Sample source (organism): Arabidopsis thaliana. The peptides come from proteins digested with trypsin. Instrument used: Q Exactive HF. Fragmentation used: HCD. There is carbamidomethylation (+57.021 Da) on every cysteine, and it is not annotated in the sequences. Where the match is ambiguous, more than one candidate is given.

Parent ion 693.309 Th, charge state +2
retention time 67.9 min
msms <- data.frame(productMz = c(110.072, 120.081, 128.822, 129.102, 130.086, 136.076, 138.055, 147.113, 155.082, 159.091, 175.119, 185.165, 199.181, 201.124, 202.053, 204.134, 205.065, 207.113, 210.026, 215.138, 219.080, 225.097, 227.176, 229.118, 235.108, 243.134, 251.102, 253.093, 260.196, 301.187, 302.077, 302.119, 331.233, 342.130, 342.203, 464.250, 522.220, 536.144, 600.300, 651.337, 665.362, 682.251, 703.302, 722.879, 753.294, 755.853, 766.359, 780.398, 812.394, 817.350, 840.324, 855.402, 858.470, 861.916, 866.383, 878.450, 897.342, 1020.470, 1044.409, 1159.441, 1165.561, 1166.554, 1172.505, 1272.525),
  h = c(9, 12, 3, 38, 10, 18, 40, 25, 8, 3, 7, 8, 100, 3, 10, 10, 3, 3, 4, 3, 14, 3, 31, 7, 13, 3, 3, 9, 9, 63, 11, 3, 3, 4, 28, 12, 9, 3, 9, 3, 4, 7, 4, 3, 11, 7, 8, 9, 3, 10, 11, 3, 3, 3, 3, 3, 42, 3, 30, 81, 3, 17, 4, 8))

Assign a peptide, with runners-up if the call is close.
IIDFGSACMEDK
Probability: 99%
Lower-ranked matches: nothing close

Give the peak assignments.
147.113 y1, 522.220 y4, 682.251 y5, 753.294 y6, 840.324 y7, 897.342 y8, 1044.409 y9, 1159.441 y10, 1272.525 y11, 227.176 b2, 342.203 b3, 129.102 y1-H2O, 130.086 y1-NH3, 199.181 a2, 201.124 internal ID-CO, 229.118 internal ID, 120.081 imm(F)

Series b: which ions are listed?
b2 and b3.

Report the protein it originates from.
Dual specificity protein kinase YAK1 homolog (YAK1, Q8RWH3), residues 268 to 279; number of other genes with the same peptide: 2.